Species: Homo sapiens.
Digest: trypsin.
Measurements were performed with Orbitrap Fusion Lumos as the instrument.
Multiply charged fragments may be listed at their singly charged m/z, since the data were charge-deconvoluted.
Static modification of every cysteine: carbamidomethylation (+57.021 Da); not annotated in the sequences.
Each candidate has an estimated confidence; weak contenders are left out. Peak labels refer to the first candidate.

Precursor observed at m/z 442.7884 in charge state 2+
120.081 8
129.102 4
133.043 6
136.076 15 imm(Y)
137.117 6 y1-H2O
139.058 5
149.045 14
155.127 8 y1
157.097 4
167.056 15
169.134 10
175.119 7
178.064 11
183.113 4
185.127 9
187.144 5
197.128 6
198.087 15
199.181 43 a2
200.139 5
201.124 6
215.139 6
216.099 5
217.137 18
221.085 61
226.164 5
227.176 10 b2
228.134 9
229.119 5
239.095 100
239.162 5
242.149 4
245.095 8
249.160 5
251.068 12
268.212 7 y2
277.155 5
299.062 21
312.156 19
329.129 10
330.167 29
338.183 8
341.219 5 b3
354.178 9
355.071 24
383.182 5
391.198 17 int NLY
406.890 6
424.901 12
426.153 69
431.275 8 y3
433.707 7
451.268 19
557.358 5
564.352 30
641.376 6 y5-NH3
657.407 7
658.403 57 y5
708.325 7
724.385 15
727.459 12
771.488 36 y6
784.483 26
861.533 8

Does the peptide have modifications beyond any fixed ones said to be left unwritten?
Yes, the peptide bears a heavy SILAC label on K7.

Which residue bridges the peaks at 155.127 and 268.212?
They sit 113.085 apart, and that matches leucine or isoleucine (L/I) (residue mass 113.084).

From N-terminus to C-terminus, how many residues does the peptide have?
The peptide is 7 residues long.

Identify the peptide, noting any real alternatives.
LLNLYIK[+8.0142] - 0.99

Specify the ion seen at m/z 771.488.
That peak, m/z 771.488, is y6: the last 6 residues (LNLYIK), charge 1+.

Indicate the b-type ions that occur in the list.
b2 and b3.

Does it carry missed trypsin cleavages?
Missed sites: 0.